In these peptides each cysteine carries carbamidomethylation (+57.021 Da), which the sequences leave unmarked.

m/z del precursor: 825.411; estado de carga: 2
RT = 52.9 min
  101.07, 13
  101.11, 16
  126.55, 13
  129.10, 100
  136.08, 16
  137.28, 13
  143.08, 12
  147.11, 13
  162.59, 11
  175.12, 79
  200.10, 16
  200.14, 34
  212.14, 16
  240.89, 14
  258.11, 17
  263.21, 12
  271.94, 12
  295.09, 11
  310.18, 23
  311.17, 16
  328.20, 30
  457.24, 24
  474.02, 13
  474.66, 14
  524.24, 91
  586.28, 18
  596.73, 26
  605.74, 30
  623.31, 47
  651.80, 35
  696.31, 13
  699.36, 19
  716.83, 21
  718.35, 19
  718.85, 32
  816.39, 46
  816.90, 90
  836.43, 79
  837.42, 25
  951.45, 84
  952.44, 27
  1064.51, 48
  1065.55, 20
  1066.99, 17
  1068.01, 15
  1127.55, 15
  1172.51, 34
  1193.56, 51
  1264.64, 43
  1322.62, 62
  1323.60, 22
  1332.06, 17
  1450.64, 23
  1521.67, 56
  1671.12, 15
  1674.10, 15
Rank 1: KAQEELDNVVGYER (firm, 99%)
Monoisotopic mass: 1648.8057 Da; Share of listed intensity explained: 53%; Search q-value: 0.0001
Peak labels:
immonium Q 101.07
a1 101.11
immonium Y 136.08
y1 175.12
internal AQ 200.10
b2 200.14
internal QE 258.11
b3-H2O 310.18
b3-NH3 311.17
b3 328.20
b4 457.24
y4 524.24
b5 586.28
y5 623.31
b6 699.36
y12-H2O++ 716.83
prec-H2O++ 816.39
prec-NH3++ 816.90
y7 836.43
y8 951.45
y10 1193.56
y11 1322.62

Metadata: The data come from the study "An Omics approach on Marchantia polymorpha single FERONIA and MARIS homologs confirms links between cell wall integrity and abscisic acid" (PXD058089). The sample was sourced from Marchantia polymorpha. Sample details: run type: fraction series; material: thallus with rhizoids; pooled conditions: Tak-1, Tak-2, Mpfer-1, Mpmri-1; extract: strong cation exchange fractionation; fraction: SCX fraction 7. Digestion: trypsin. Recorded with HCD fragmentation (instrument: Q Exactive Plus).